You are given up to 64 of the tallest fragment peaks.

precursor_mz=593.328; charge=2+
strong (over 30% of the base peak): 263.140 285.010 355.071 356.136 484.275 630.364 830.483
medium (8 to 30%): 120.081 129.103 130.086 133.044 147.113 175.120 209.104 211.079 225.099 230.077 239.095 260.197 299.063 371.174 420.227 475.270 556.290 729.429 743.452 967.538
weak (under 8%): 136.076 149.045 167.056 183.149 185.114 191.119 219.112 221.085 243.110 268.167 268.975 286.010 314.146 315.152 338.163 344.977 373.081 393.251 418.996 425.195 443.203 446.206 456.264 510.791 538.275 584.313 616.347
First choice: FAHSLPLC[Carbamidomethyl]LK
Confidence: 0.99
Calculated monoisotopic mass: 1184.6376 Da; Matched intensity: 50%; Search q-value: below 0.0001; Protein's organism: Brucella abortus
Peak labels:
120.081 → F immonium
129.103 → y1-18
130.086 → y1-17
133.044 → C(cam) immonium
147.113 → y1
191.119 → a2
209.104 → internal AH
219.112 → b2
225.099 → internal HS
260.197 → y2
338.163 → b3-18
371.174 → internal PLC[Carbamidomethyl]
420.227 → y3
425.195 → b4-18
443.203 → b4
475.270 → y8-18(2+)
484.275 → y8(2+)
510.791 → y9-18(2+)
538.275 → b5-18
556.290 → b5
584.313 → precursor-18(2+)
630.364 → y5
743.452 → y6
830.483 → y7
967.538 → y8

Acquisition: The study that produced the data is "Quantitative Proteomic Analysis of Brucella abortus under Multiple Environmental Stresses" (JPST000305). The sample was obtained from Brucella abortus. Conditions of this sample: strain: 104-M; material: cells. The proteins underwent trypsin digestion. The experiment used Q Exactive as its mass spectrometer.